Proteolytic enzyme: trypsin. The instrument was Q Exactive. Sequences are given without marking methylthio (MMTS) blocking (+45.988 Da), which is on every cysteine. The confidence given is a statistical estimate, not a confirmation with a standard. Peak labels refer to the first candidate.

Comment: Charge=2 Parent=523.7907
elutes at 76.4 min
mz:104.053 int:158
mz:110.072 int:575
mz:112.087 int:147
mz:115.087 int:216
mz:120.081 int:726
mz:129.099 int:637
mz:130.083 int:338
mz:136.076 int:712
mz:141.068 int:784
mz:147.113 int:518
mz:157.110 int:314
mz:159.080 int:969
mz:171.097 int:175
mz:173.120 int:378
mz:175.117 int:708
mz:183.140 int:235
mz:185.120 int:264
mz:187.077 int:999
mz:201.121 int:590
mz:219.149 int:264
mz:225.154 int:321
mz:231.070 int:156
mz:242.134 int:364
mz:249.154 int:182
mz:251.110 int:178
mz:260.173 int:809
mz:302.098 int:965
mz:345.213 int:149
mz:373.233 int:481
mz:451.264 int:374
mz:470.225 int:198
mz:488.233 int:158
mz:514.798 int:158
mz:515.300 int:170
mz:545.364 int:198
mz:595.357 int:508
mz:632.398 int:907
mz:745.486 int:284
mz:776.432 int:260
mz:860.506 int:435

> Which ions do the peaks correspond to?
mz,ion
147.113,y1
545.364,y5
632.398,y6
745.486,y7
860.506,y8
302.098,b3

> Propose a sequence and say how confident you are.
ADDLSTAILK (confident, 99%)